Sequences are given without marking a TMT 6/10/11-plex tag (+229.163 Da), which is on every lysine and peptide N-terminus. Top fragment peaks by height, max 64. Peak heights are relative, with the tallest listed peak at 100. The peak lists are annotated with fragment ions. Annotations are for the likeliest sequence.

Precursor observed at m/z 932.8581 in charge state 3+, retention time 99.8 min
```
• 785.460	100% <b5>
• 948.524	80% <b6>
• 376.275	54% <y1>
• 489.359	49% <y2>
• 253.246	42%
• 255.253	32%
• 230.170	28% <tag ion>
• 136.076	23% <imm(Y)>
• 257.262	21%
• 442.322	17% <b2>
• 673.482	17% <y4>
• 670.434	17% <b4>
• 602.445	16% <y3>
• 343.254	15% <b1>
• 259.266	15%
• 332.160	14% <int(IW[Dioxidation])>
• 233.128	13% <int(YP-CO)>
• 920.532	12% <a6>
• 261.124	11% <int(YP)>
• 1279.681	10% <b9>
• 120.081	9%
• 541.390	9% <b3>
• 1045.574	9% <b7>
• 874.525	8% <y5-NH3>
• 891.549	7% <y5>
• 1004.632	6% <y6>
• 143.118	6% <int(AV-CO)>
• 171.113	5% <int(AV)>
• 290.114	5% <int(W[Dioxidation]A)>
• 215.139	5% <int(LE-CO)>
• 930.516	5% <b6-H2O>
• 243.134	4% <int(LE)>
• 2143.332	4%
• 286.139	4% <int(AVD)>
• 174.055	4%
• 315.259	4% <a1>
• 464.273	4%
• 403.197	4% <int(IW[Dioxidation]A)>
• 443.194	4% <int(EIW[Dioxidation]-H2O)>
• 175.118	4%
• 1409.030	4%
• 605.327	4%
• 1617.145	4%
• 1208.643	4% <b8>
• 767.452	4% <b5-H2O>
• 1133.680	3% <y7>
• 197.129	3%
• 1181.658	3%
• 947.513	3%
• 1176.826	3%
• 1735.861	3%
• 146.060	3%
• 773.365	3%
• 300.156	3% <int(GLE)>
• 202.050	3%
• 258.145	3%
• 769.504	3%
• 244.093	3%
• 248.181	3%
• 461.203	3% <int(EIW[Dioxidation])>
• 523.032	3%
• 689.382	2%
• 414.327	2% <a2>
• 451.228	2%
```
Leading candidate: LVVEDYPYAVDGLEIW[Dioxidation]AIIK (90%)
Modifications: dioxidation on W16
Chemical formula: C127[13C]8H208N24[15N]2O37
Monoisotopic mass: 2795.5403 Da
Precursor mass error: +4.4 ppm
Explained intensity: 75%
Cleavages seen: 16 of 19
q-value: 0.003
Observed mass: 2795.552 Da

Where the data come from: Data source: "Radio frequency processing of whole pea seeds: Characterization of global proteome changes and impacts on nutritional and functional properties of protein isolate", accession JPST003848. Taxonomy: Lathyrus oleraceus subsp. oleraceus. The digestion used trypsin. Mass spectrometer: Q Exactive.